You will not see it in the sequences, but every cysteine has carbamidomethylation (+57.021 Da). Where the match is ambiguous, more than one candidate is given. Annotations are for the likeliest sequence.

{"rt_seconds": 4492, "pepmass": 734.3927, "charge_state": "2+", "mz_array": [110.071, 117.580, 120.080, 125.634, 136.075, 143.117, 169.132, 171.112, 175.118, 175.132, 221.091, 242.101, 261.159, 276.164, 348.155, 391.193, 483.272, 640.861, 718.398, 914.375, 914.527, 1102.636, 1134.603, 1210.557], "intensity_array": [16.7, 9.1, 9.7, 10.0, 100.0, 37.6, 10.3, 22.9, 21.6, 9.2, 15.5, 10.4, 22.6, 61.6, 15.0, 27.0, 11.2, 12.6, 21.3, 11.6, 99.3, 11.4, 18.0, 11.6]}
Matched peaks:
Imm-Y: 136.075
a_2+: 143.117
b_2+: 171.112
y_1+: 175.118
int. YG: 221.091
y_2+: 276.164
b_4+: 391.193
y_6+: 718.398
y_8+: 914.527
y_10+: 1134.603
ID: AVYGYPVTILDTR
ID confidence: 99%
Calculated mass: 1466.7769 Da | Mass error: -4.1 ppm | Protein: Probable nicotinate-nucleotide pyrophosphorylase [carboxylating] (nadC, A0A0K2GD52) | Protein positions: 122-134 | Taxon: Nitrospira moscoviensis | Stretches of unproven order: A1-V2, P6-V7, T8-D11

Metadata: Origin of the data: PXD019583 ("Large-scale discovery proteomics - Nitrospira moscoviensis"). Species: Nitrospira moscoviensis. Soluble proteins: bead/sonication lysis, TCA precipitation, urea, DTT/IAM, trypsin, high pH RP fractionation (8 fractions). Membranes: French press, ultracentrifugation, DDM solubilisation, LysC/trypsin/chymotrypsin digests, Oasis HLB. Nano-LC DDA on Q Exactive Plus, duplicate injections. The sample: run type: fraction series; strain: M-1; genome: NZ_CP011801.1; material: cells; medium: NOB mineral salts medium with nitrite; setting: membrane bioreactor, steady state; extract: soluble protein fraction, high pH reversed-phase fractionated; fraction: high pH fraction 5. Digest: trypsin.